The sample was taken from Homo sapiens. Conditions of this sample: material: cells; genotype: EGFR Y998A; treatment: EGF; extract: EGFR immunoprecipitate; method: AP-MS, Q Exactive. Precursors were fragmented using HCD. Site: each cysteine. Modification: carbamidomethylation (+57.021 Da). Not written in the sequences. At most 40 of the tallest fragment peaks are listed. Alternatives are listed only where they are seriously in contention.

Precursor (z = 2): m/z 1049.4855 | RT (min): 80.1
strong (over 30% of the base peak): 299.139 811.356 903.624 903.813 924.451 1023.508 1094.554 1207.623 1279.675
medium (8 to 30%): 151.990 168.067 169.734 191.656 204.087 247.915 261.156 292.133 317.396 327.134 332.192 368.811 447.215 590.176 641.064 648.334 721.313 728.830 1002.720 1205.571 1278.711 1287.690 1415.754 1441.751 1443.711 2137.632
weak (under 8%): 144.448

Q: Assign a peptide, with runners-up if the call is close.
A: YYENSYALAVLSNYDANK (confidence 90%)

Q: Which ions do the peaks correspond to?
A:
261.156  y2+
299.139  a2+
327.134  b2+
332.192  y3+
447.215  y4+
811.356  y7+
924.451  y8+
1023.508  y9+
1094.554  y10+
1207.623  y11+
1441.751  y13+

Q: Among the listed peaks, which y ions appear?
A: y2, y3, y4, y7, y8, y9, y10, y11 and y13.